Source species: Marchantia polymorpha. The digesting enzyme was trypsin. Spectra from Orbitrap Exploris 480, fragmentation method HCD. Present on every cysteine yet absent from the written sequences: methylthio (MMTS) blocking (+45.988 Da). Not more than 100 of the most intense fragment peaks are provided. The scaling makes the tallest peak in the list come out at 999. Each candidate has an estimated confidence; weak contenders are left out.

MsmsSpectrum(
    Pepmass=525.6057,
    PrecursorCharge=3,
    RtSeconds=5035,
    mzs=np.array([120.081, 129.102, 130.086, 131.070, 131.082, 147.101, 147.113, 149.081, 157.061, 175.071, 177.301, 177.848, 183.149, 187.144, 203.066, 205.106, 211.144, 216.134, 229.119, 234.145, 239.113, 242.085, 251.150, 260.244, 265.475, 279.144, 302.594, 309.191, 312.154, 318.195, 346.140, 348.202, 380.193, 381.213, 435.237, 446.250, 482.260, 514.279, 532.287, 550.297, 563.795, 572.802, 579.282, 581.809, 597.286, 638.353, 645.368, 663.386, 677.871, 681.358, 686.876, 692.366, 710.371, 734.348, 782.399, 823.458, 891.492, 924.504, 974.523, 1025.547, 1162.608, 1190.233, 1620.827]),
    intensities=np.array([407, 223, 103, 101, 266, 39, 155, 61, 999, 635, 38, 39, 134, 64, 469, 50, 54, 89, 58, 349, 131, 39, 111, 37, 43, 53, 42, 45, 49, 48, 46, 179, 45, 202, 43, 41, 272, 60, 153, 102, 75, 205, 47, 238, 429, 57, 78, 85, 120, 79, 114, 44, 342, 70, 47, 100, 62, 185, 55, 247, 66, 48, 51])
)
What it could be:
* SDPLHTTIIDTFSK, 99%
Error: -2.2 ppm; Explained intensity: 68%; Backbone bonds with an ion: 12 of 13; Source protein: Chlorophyll a-b binding protein, chloroplastic (AXG93_2284s1010, A0A176VRB8); Protein positions: 294-307; Protein's organism: Marchantia polymorpha; Precursor neutral mass: 1573.795 Da; Peptide ends: one end was not made by the enzyme
Interpreted peaks: 175.071 is a2; 203.066 is b2; 597.286 is y5; 120.081 is immonium F; 234.145 is y2; 710.371 is y6; 482.260 is y4; 1025.547 is y9; 581.809 is y10^2+; 129.102 is y1-H2O; 572.802 is y10-H2O^2+; 381.213 is y3; 924.504 is y8; 348.202 is internal-PLH; 147.113 is y1; 183.149 is internal-PL-CO; 239.113 is internal-HT; 677.871 is y12-H2O^2+; 686.876 is y12^2+; 251.150 is internal-LH; 130.086 is y1-NH3; 550.297 is internal-PLHTT; 823.458 is y7; 216.134 is y2-H2O; 663.386 is internal-PLHTTI; 734.348 is b7-H2O; 1162.608 is y10; 229.119 is internal-ID; 638.353 is y11^2+; 211.144 is internal-PL; 579.282 is y5-H2O; 692.366 is y6-H2O